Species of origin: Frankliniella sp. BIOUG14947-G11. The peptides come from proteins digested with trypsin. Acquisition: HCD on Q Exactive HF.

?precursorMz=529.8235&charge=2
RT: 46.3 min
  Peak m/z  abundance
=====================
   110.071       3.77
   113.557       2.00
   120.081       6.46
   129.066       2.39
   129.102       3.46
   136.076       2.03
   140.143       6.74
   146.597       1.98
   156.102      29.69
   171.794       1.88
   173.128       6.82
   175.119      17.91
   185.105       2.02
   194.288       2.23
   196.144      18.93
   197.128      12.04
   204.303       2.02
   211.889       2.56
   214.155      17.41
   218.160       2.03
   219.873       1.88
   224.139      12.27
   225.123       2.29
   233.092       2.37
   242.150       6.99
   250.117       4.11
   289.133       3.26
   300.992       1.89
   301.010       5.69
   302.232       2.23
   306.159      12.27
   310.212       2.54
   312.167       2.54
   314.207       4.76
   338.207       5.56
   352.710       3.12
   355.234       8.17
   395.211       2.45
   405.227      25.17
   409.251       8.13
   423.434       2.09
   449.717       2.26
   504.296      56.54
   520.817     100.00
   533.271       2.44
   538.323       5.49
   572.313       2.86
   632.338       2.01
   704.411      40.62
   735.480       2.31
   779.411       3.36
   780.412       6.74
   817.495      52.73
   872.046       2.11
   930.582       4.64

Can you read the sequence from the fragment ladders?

Precursor m/z = 529.8235, charge = 2+, neutral mass = 1057.632 Da.

y series | from C-terminus | start H2O + H+ (19.018):
y1 175.119: +156.101 = R
y2 306.159: +131.040 = M
y3 405.227: +99.068 = V
y4 504.296: +99.069 = V
y ion 704.411: +200.115 = perhaps L/I + S, or T + V (order unknown)
y ion 817.495: +113.084 = L/I
y ion 930.582: +113.087 = L/I
Delta mass, final y ion to intact peptide (MH+): 128.06 = Q

b-ion ladder, read starting at the N-terminus, from a single proton (1.007):
b2 242.150: +241.143 = perhaps L/I + Q (order unknown)
b3 355.234: +113.084 = L/I

Reading, N- to C-terminus: QLL<200.115>VVMR (unresolved stretches are given as masses). L = Leu or Ile.

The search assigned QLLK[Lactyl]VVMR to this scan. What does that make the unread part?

The gap of 200.115 is K[Lactyl], calculated 200.116.
Its calculated mass is 1057.632 Da, and the precursor gives 1057.632.

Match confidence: 90%
Peak annotations: 175.119 [y1], 214.155 [a2], 224.139 [b2-H2O], 225.123 [b2-NH3], 242.150 [b2], 289.133 [y2-NH3], 306.159 [y2], 314.207 [internal LK[Lactyl]], 338.207 [b3-NH3], 352.710 [y5^2], 355.234 [b3], 405.227 [y3], 409.251 [y6^2], 504.296 [y4], 520.817 [parent-H2O^2], 538.323 [b4-NH3], 704.411 [y5], 735.480 [b6-H2O], 817.495 [y6], 930.582 [y7]